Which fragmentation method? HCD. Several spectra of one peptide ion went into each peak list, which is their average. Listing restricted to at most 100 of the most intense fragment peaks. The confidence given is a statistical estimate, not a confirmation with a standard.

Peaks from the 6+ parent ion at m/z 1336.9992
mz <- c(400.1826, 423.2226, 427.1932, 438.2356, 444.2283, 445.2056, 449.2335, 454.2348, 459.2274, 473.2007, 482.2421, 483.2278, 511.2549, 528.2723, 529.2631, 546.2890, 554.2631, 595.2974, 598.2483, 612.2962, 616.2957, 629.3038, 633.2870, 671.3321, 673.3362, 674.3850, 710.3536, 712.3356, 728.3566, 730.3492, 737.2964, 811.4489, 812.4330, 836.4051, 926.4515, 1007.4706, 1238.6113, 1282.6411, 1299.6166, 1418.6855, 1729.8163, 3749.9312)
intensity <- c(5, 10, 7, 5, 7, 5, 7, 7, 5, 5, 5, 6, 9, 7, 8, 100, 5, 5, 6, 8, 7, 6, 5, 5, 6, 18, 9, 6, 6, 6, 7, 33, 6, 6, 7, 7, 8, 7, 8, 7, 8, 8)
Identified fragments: 449.2335 (y4), 546.2890 (y5), 674.3850 (y6), 811.4489 (y7), 926.4515 (y8), 1299.6166 (y11), 1238.6113 (y35+++), 633.2870 (b8), 1418.6855 (b15), 528.2723 (y5-H2O), 529.2631 (y5-NH3), 473.2007 (b6-H2O), 728.3566 (b9-H2O), 400.1826 (int(PSNT)), 423.2226 (int(PEPV)), 444.2283 (int(LGC(cam)L)), 554.2631 (int(KDYF))
Proposed sequence: STSGGTAALGC(cam)LVKDYFPEPVTVSWNSGALTSGVHTFPAVLQSSGLYSLSSVVTVPSSSLGTQTYIC(cam)NVN(deam)HKPSNTK
Confidence: low, 50%
Also possible: STSGGTAALGC(cam)LVKDYFPEPVTVSWNSGALTSGVHTFPAVLQSSGLYSLSSVVTVPSSSLGTQTYIC(cam)N(deam)VNHKPSNTK (very low, 5%)
The site of the modification is ambiguous.